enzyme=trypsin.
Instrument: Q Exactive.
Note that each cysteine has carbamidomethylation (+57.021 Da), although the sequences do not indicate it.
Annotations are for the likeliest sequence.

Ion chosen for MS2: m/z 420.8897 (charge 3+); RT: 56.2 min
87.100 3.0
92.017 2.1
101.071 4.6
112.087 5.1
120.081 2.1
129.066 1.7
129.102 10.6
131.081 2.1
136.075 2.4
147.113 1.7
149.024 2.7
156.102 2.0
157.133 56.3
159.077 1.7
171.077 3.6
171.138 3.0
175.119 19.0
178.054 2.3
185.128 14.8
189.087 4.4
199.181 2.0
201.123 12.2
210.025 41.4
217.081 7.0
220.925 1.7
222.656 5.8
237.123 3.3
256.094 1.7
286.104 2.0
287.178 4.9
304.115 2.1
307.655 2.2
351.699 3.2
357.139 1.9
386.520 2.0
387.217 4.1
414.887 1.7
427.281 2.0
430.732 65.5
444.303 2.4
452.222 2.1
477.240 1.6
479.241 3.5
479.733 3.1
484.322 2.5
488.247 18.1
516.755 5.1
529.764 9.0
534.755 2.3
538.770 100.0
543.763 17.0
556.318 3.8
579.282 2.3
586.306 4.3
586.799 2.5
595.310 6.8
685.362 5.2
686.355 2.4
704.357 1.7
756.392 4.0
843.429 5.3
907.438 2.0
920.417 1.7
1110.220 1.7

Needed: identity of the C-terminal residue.
R, arginine.

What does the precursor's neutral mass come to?
It is 1259.647 Da, since (m/z − 1.00728) × 3 gives that value.

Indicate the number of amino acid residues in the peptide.
Peptide length = 11 residues.

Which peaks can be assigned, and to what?
175.119: y1 | 444.303: y3 | 222.656: y3++ | 287.178: y4++ | 351.699: y5++ | 387.217: y6++ | 430.732: y7++ | 488.247: y8++ | 538.770: y9++ | 595.310: y10++ | 185.128: b2 | 427.281: y3-NH3 | 556.318: y4-NH3 | 685.362: y5-NH3 | 843.429: y7-NH3 | 479.241: y8-H2O++ | 479.733: y8-NH3++ | 529.764: y9-H2O++ | 586.306: y10-H2O++ | 586.799: y10-NH3++ | 157.133: a2 | 414.887: parent-H2O+++ | 131.081: int SA-CO | 159.077: int SA | 189.087: int TD-CO | 217.081: int TD | 286.104: int TDS-H2O | 304.115: int TDS | 112.087: R-NH3 immonium

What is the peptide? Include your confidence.
ALTDSAEELRR
How sure: 99%

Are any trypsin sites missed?
1 (after R10).

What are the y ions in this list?
y1, y3, y4, y5, y6, y7, y8, y9 and y10.

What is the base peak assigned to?
The ion observed at m/z 538.770 is y9++. It represents the last 9 residues (TDSAEELRR), charge 2+.